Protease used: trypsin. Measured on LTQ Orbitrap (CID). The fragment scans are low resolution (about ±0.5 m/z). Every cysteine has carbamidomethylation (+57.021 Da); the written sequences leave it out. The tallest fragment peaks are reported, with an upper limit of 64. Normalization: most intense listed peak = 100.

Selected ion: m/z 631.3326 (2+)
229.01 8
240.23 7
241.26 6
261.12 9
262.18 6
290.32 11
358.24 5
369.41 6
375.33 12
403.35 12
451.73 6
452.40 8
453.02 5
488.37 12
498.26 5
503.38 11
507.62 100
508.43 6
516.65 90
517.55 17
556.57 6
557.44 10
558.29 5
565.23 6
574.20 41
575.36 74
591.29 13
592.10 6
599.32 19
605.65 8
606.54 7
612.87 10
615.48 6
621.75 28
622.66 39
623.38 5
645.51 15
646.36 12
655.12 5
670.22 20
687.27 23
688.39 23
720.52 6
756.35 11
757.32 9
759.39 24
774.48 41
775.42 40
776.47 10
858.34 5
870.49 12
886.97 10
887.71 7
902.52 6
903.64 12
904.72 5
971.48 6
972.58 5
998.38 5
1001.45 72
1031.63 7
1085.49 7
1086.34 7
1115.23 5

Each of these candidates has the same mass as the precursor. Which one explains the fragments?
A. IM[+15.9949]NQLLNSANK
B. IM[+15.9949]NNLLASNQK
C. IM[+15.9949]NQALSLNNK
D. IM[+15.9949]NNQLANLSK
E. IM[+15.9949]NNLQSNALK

The answer is C. Matched b and y ions stand at 8 for A, 5 for B, 13 for C, 6 for D and 5 for E.

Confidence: 0.99
Matched peaks: 575.36 y5, 1001.45 y9, 574.20 b5, 774.48 b7, 622.66 precursor-H2O++, 759.39 y7, 687.27 b6, 670.22 b6-NH3 or y6-H2O, 375.33 y3 or b3, 870.49 b8-NH3 or y8-NH3, 488.37 y4, 756.35 b7-H2O, 503.38 b4, 261.12 y2 or b2